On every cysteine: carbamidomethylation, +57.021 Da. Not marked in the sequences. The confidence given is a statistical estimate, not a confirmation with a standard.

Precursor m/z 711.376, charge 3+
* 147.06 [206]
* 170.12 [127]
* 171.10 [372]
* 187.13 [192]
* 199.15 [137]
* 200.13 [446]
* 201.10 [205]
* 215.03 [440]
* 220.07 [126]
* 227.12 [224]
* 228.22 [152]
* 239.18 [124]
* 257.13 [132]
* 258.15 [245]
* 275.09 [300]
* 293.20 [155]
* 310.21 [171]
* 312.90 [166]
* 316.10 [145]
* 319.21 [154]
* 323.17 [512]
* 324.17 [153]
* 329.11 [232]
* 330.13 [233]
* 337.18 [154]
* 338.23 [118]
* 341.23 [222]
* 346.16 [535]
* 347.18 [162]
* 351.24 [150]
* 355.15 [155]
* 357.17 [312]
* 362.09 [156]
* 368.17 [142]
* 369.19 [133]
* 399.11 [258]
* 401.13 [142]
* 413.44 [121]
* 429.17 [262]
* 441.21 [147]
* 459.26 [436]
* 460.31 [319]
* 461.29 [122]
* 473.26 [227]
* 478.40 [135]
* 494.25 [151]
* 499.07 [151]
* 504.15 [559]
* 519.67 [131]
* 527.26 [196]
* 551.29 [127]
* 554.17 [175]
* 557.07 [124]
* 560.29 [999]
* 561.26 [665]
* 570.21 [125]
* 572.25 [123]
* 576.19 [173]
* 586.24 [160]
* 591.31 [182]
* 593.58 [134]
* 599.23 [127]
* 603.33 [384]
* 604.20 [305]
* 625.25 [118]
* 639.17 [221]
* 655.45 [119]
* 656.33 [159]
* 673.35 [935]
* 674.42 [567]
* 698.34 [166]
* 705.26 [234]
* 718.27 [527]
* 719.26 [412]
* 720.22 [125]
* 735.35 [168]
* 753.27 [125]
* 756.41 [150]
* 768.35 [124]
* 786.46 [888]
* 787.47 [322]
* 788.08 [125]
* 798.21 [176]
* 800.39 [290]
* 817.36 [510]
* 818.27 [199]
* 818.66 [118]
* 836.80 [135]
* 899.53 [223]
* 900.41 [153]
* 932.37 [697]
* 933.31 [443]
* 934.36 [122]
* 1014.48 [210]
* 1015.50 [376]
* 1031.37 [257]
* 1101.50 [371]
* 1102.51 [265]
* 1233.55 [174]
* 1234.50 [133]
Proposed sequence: NLEM[Oxidation]VDVDVSDILLTIAQK, probability 99%
Mods: oxidation on M4
Formula: C92H158N22O33S
Calculated monoisotopic mass: 2131.1082 Da
Share of listed intensity explained: 47%
Bond coverage: 16 of 18
Measured neutral mass: 2131.106 Da
Assigned peaks:
| m/z | ion |
|---|---|
| 147.06 | y1 |
| 275.09 | y2 |
| 346.16 | y3 |
| 459.26 | y4 |
| 560.29 | y5 |
| 673.35 | y6 |
| 337.18 | y6^2 |
| 786.46 | y7 |
| 899.53 | y8 |
| 1014.48 | y9 |
| 1101.50 | y10 |
| 551.29 | y10^2 |
| 357.17 | b3 |
| 504.15 | b4 |
| 603.33 | b5 |
| 718.27 | b6 |
| 817.36 | b7 |
| 932.37 | b8 |
| 1031.37 | b9 |
| 1233.55 | b11 |
| 257.13 | y2-H2O |
| 258.15 | y2-NH3 |
| 441.21 | y4-H2O |
| 656.33 | y6-NH3 |
| 586.24 | b5-NH3 |
| 200.13 | a2 |
| 329.11 | a3 or y3-NH3 |
| 787.47 | y7 iso1 |
| 818.27 | b7 iso1 |
| 900.41 | y8 iso1 |
| 933.31 | b8 iso1 |
| 1102.51 | y10 iso1 |
| 1234.50 | b11 iso1 |

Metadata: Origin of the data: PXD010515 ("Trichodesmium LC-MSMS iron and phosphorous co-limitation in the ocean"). The biological source of the sample is Trichodesmium erythraeum IMS101. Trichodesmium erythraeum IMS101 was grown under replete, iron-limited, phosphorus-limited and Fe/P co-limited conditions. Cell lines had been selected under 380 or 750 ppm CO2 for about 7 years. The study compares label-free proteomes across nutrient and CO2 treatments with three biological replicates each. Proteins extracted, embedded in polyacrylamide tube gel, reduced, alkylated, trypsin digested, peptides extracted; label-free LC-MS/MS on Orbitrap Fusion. Sample details: strain: IMS101. The digest was prepared with trypsin. Spectra were acquired on Orbitrap Fusion. Fragment tolerance: 0.5 m/z.